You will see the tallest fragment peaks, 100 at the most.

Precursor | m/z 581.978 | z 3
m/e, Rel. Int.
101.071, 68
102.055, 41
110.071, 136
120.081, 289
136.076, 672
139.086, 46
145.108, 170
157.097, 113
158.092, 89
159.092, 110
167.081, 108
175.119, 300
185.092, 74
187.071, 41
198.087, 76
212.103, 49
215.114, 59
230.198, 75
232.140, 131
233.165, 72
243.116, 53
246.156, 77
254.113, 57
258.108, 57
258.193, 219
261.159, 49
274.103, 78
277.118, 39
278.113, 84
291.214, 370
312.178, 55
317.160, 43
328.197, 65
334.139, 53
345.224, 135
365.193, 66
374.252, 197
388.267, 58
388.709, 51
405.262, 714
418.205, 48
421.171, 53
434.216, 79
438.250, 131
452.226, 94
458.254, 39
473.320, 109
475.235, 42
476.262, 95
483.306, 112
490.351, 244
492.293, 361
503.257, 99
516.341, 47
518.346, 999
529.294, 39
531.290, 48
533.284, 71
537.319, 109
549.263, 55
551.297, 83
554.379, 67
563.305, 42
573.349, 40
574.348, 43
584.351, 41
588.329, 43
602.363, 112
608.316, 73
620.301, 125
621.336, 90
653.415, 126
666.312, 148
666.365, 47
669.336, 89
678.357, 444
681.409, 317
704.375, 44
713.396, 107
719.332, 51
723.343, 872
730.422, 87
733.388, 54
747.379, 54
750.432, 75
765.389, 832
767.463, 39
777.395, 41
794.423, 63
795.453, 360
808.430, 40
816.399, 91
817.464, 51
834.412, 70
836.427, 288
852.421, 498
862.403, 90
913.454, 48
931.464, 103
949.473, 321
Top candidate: [+144.1021]-LFIYNPSSGEFLGR
Certainty: 0.99
Also possible: none close
PTMs: an iTRAQ 4-plex tag on the N-terminus
Chemical formula: C79[13C]3H122N19[15N]O22
Theoretical neutral mass: 1742.9114 Da
Cleavages seen: 13 of 13
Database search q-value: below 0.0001
Source protein: Sodium/potassium-transporting ATPase subunit beta-3 (Atp1b3, P97370)
Neutral mass: 1742.912 Da
Order taken from the database: none
Peak identities:
ion	m/z
Imm-E	102.055
Imm-F	120.081
Imm-Y	136.076
intact tag	145.108
internal PS-CO	157.097
y1-NH3+	158.092
internal PS-H2O	167.081
y1+	175.119
internal PS	185.092
internal GE	187.071
internal NP	212.103
y2-NH3+	215.114
a1+	230.198
y2+	232.140
internal FI-CO	233.165
b1+	258.193
internal FI	261.159
internal SGE	274.103
internal EF	277.118
internal YN	278.113
y3-NH3+	328.197
internal GEF	334.139
y3+	345.224
b2+	405.262
y8-NH3++	418.205
internal SGEF	421.171
a3+	490.351
y4+	492.293
b3+	518.346
y5+	621.336
a4+	653.415
y6+	678.357
b4+	681.409
y7-H2O+	747.379
y7+	765.389
b5+	795.453
y8-H2O+	834.412
y8+	852.421
y9-H2O+	931.464
y9+	949.473

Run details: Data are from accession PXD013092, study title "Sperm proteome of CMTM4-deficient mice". In terms of species, the sample is from Mus musculus. Recorded for this sample: material: sperm; itraq mix: Cmtm4 knockout and wild type. The proteins underwent trypsin digestion. Spectra from Q Exactive.